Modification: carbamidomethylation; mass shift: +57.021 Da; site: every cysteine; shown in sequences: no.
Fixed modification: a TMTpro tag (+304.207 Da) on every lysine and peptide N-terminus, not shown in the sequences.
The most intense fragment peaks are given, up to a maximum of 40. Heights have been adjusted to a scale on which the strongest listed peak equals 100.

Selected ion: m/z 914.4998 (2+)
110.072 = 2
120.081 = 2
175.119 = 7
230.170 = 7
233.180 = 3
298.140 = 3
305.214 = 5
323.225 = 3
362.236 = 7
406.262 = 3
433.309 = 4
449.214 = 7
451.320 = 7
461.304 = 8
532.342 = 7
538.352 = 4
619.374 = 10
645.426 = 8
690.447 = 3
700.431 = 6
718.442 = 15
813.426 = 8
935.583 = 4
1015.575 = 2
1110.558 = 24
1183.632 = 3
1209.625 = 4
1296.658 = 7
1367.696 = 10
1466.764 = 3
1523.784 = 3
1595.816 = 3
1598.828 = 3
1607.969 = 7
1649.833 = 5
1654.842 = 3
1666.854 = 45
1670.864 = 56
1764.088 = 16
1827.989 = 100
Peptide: GVASVPAEFSIW(kyn)TR [very likely]
PTMs: oxidation to kynurenine on W12
Formula: C77[13C]7H131N19[15N]2O24
Calculated mass: 1826.9851 Da
Explained intensity: 57%
Backbone bonds with an ion: 7 of 13
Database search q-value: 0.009
Protein: Filamin-C (FLNC, A0A9F5IMK9)
Protein's organism: Python bivittatus
Observed mass: 1826.985 Da
Fragment assignments:
120.081	immonium F
175.119	y1
298.140	internal-PAE
305.214	cleaved tag
362.236	b1
433.309	a2
449.214	y3-NH3
461.304	b2
532.342	b3
619.374	b4
690.447	a5
700.431	b5-H2O
718.442	b5
813.426	y6
1015.575	b8
1110.558	y9
1209.625	y10
1296.658	y11
1367.696	y12
1466.764	y13
1827.989	p

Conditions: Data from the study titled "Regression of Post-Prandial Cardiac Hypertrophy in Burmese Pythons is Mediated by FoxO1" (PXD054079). Sampled organism(s): Python bivittatus. Sample conditions: material: heart ventricle tissue; mixed: pooled feeding timepoints (TMT multiplex). The protein sample was treated with trypsin for digestion. Mass spectrometer used: Q Exactive HF-X. Fragment m/z values are singly charged equivalents where a charge could be assigned, and as recorded otherwise.